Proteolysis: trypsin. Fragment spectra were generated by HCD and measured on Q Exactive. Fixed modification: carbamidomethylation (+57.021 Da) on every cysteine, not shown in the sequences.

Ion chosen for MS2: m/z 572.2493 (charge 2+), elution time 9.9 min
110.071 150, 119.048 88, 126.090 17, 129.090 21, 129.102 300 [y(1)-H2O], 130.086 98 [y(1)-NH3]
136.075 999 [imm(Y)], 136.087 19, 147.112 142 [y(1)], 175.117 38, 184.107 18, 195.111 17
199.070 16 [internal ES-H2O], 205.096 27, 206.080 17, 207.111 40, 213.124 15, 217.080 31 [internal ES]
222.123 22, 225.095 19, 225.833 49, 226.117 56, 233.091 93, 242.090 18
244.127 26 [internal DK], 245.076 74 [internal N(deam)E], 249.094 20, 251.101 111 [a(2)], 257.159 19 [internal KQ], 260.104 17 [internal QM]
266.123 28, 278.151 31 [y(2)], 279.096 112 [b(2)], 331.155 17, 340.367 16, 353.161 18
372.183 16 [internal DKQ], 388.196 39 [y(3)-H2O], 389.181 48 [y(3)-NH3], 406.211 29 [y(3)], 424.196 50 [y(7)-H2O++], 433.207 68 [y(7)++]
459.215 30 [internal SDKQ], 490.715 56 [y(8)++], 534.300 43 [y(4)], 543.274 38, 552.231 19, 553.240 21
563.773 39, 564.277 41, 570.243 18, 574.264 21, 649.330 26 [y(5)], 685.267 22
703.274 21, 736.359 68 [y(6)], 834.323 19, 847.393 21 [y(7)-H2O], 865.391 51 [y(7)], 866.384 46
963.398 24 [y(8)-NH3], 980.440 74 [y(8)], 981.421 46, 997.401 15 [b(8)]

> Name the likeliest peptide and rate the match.
1) YN(deam)ESDKQMK - near certain

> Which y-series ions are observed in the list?
y1, y2, y3, y4, y5, y6, y7 and y8.

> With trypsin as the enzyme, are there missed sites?
The missed-cleavage count is 1, with no cut after K6.

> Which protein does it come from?
Protein polybromo-1 (PBRM1, Q86U86), residues 1261 to 1269.

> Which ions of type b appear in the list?
b2 and b8.